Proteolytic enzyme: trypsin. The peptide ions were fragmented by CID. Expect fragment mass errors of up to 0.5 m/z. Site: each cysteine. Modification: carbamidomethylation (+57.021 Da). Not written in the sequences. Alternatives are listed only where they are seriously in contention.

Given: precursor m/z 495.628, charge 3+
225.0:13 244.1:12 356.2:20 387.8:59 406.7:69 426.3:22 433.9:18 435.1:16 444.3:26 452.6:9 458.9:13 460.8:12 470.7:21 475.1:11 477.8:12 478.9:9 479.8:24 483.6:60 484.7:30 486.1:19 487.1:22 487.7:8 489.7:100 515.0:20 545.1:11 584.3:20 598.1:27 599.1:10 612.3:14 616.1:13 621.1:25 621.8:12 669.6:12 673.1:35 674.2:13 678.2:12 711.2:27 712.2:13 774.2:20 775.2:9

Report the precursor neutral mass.
With 1.00728 as the proton mass, (m/z − 1.00728) × 3 = 1483.862 Da.

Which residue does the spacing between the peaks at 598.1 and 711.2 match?
Measured gap 113.1 versus residue mass 113.1: a match to leucine or isoleucine (L/I).

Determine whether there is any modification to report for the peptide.
Nope.

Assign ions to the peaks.
y2: 244.1
b6++: 356.2
y8++: 387.8
b7++: 406.7
b8++ or y9-H2O++: 435.1
y9++: 444.3
b9++: 470.7
prec-H2O+++: 489.7
y5: 545.1
b5: 598.1
b5 iso1: 599.1
y6: 616.1
b12++: 621.1
b13++ or y13-H2O++: 669.6
y7: 673.1
y7 iso1: 674.2
b6: 711.2
b6 iso1: 712.2
y8: 774.2
y8 iso1: 775.2

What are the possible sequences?
* KQDIIITGASTLPK 99%

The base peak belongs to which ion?
m/z 489.7 is identified as prec-H2O+++, representing the whole peptide after loss of water.

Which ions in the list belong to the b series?
b5, b6, b7, b9 and b12.

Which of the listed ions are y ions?
y2, y5, y6, y7, y8 and y9.

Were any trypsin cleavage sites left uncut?
Yes, 1; the enzyme did not cut after K1.